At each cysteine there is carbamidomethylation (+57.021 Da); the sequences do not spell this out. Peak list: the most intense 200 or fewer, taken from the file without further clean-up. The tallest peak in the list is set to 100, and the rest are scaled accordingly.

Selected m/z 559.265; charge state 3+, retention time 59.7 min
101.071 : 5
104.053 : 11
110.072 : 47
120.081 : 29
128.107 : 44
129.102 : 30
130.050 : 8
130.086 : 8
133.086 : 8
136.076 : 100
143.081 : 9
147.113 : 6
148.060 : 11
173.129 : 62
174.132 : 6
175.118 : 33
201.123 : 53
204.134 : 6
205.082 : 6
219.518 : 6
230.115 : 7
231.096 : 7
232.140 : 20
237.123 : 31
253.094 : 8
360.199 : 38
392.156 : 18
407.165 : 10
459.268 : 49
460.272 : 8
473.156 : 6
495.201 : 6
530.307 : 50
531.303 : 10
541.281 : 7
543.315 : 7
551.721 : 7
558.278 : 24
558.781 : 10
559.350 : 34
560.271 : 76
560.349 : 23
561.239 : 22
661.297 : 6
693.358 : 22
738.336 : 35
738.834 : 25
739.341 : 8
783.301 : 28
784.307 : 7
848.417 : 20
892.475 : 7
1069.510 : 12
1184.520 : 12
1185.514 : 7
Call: VTPGHDFNDYAVGQR
Chance of being right: 99%
Monoisotopic mass: 1674.7750 Da; Intensity explained: 54%; Backbone bonds with an ion: 9 of 14
Peak assignments:
  101.07 Imm-Q
  110.07 Imm-H
  120.08 Imm-F
  136.08 Imm-Y
  173.13 a2
  174.13 a2 iso1
  175.12 y1
  201.12 b2
  253.09 int. HD
  360.20 y3
  407.17 int. PGHD
  459.27 y4
  460.27 y4 iso1
  530.31 y5
  661.30 y11 2+
  693.36 y6
  738.34 y13 2+
  738.83 y13 2+ iso1
  739.34 y13 2+ iso2
  1069.51 y9
  1184.52 y10
  1185.51 y10 iso1

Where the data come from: The protease used was trypsin. The peptide ions were fragmented by HCD; the mass spectrometer was Q Exactive HF.